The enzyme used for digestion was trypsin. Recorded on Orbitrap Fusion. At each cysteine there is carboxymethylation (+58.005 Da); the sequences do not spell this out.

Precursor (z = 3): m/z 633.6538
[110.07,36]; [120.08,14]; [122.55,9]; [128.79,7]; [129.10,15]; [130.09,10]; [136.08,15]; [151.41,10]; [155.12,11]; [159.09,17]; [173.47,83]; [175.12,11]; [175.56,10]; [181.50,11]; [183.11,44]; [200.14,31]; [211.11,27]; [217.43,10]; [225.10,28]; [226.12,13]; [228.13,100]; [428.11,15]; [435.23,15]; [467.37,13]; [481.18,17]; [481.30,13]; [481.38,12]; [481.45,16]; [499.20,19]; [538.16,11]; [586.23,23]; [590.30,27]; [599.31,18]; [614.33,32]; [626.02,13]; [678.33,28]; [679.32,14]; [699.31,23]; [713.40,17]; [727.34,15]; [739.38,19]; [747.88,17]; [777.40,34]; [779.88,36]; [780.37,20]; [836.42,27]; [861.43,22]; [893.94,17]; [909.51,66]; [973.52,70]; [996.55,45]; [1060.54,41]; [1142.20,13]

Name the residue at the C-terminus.
That is arginine (R).

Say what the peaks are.
175.12 -> y1, 678.33 -> y5, 777.40 -> y6, 973.52 -> y8, 1060.54 -> y9, 599.31 -> y10^2, 836.42 -> y14^2, 228.13 -> b2, 614.33 -> y5-CH4SO, 713.40 -> y6-CH4SO, 909.51 -> y8-CH4SO, 996.55 -> y9-CH4SO, 590.30 -> y10-H2O^2, 211.11 -> b2-NH3, 200.14 -> a2, 225.10 -> int(HS), 499.20 -> int(SCIH), 110.07 -> imm H

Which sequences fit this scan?
1. LNLSCIHSPVVNELM[+15.9949]R	99%

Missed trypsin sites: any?
None.